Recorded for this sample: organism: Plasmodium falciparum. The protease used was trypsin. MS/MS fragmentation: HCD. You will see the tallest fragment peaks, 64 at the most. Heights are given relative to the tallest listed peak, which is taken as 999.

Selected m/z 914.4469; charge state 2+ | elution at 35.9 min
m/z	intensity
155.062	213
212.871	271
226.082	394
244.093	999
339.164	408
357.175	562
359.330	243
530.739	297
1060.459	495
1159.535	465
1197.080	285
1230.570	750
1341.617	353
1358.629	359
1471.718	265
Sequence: ENIIQAVYNNSTGNYK (good, 90%)
Formula: C79H122N22O28
Mass error: -0.4 ppm
Explained intensity: 84%
Bonds covered: 6 of 15
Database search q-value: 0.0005
Neutral mass: 1826.879 Da
Residues the ladder does not order: E1-N2, Y8-K16
Identified fragments: 1060.459: y9, 530.739: y9 2+, 1159.535: y10 +V, 1230.570: y11 +A, 1358.629: y12 +Q, 1471.718: y13 +I, 244.093: b2 +EN, 357.175: b3 +I, 1341.617: y12-NH3, 226.082: b2-H2O, 339.164: b3-H2O